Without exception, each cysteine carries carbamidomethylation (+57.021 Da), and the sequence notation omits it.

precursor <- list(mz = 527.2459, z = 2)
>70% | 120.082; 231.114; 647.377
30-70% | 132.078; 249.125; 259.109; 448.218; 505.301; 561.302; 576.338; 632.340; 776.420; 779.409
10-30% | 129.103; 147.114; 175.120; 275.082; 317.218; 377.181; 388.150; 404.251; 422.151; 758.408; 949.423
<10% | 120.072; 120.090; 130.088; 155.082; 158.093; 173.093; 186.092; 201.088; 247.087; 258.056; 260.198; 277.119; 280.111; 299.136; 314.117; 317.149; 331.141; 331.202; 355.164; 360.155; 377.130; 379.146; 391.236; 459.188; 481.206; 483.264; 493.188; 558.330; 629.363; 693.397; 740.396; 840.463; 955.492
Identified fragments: 120.082 imm. F, 158.093 y1-NH3, 175.120 y1, 247.087 a2, 258.056 b2-NH3, 275.082 b2, 360.155 y3-NH3, 377.181 y3, 379.146 int. CFA, 422.151 b3, 448.218 y4, 493.188 b4, 561.302 y5, 632.340 y6, 779.409 y7
Assignment: NCFAIASDR
Certainty: 0.99
Modified residues: only the fixed ones
Chemical formula: C43H68N14O15S
Explained intensity: 33%
Bonds covered: 6 of 8
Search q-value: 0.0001
Measured neutral mass: 1052.477 Da

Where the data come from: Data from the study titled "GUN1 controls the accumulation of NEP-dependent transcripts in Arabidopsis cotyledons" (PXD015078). organism=Arabidopsis thaliana. Sample details: strain: Col-0; genotype: wild type; material: seedlings (cotyledons); treatment: lincomycin; time: 6 days after sowing; extract: soluble protein fraction. Proteolysis: trypsin. Source instrument: Q Exactive.